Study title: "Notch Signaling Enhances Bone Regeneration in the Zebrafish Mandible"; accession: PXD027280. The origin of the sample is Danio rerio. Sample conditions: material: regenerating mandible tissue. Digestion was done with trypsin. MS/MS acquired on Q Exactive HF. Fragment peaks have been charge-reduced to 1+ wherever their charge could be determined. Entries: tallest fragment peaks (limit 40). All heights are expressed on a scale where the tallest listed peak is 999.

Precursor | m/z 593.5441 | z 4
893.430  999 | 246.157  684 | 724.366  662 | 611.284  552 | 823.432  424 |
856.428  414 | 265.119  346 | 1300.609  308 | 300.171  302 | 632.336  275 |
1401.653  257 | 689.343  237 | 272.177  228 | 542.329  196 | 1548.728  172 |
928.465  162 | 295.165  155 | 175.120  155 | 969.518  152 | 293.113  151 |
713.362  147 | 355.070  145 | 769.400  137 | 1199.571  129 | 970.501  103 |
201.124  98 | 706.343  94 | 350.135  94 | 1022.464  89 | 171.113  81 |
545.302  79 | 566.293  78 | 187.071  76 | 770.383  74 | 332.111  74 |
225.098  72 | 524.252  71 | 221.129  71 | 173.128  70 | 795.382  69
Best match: SDASHLLVFTTDDISHSALDAR
Probability correct: 99%
Modified residues: none
Mass error: +0.9 ppm
Protein: Integrin beta (itgb3a, Q3LTM4)
Residues: 263-284
Protein's organism: Danio rerio
Assignments: 246.157 [y2] | 724.366 [b7] | 611.284 [b6] | 823.432 [b8] | 856.428 [y8] | 1300.609 [y12] | 632.336 [y6] | 1401.653 [y13] | 1548.728 [y14] | 928.465 [y17-H2O^2] | 175.120 [y1] | 969.518 [y9] | 769.400 [y7] | 1199.571 [y11] | 970.501 [b9] | 201.124 [int(IS)] | 706.343 [b7-H2O] | 545.302 [y5] | 187.071 [int(DA)] | 332.111 [int(TDD)] | 225.098 [int(SH)] | 173.128 [int(IS-CO)]